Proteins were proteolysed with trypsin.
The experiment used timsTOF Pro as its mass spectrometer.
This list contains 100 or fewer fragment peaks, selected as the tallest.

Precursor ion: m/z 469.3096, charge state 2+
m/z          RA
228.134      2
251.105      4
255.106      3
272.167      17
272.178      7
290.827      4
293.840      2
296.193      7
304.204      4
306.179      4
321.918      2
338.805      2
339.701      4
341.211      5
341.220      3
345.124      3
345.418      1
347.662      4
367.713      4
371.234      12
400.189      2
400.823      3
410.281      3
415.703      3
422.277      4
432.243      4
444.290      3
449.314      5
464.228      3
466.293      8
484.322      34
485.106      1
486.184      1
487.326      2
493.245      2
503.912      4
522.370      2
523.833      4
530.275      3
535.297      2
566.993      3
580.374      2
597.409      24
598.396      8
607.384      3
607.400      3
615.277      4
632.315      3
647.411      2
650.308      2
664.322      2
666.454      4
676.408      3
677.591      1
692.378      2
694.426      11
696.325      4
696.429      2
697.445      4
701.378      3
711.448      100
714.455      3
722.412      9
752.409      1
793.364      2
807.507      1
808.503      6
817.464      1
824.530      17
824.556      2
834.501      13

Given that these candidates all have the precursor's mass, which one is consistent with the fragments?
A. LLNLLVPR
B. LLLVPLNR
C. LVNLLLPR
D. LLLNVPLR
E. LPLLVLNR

The peptide is LLNLLVPR (A). b and y ions matched to peaks: 8 for A, 2 for B, 3 for C, 3 for D and 1 for E.

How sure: 99%
Explained peaks: 228.134 [int. LN] | 272.167 [y2] | 341.220 [b3] | 371.234 [y3] | 484.322 [y4] | 580.374 [y5-NH3] | 597.409 [y5] | 666.454 [b6] | 694.426 [y6-NH3] | 711.448 [y6] | 807.507 [y7-NH3] | 824.530 [y7]